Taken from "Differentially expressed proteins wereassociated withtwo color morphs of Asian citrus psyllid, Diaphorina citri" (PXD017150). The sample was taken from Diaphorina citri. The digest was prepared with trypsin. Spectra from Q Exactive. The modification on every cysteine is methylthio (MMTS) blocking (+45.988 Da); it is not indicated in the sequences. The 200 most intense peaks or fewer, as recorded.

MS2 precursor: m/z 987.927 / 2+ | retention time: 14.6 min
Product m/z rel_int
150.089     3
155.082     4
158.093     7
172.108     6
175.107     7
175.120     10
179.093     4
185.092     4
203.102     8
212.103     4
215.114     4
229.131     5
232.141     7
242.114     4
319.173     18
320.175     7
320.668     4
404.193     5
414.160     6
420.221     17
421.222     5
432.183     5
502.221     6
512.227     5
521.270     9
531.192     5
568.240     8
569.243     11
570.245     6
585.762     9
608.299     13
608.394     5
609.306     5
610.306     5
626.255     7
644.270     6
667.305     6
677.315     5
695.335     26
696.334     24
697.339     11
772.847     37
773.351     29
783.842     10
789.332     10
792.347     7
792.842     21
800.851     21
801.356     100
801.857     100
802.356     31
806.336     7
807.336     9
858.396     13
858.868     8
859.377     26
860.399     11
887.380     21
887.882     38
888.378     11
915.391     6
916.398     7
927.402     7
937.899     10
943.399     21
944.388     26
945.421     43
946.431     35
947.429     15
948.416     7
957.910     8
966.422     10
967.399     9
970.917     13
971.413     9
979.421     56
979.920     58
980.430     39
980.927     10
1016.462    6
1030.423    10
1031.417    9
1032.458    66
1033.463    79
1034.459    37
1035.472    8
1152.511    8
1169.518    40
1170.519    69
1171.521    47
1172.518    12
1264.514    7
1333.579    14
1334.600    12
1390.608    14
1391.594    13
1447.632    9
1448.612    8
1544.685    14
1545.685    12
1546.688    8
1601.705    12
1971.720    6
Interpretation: TTGDGPGGYHSSYSSTTSGR [99%]
Modified residues: none
Chemical formula: C80H119N25O34
Calculated mass: 1973.8351 Da
Bonds covered: 13 of 19
Species: Diaphorina citri
Precursor neutral mass: 1973.839 Da
Labelled peaks: y1 175.120; y2 232.141; y3 319.173; y4 420.221; y5 521.270; y6 608.299; y7 695.335; y8 858.396; y9 945.421; y10 1032.458; y11 1169.518; y16²⁺ 800.851; b2 203.102; b9 806.336; b10 943.399; b11 1030.423; y1-NH3 158.093; y2-NH3 215.114; y7-H2O 677.315; y11-NH3 1152.511; y16-NH3²⁺ 792.347; b2-H2O 185.092; b3-H2O 242.114; b5-H2O 414.160; b7-H2O 568.240; a2 175.107; a10 915.391; precursor-NH3²⁺ 979.421; int. GPG 212.103; int. PGGYH 512.227; y3 isotope 320.175; y4 isotope 421.222; y6 isotope 609.306; y7 isotope 696.334; y7 2nd isotope 697.339; y9 isotope 946.431; y9 2nd isotope 947.429; precursor-NH3²⁺ isotope 979.920; precursor-NH3²⁺ 2nd isotope 980.430; precursor-NH3²⁺ 3rd isotope 980.927; y10 isotope 1033.463; y10 2nd isotope 1034.459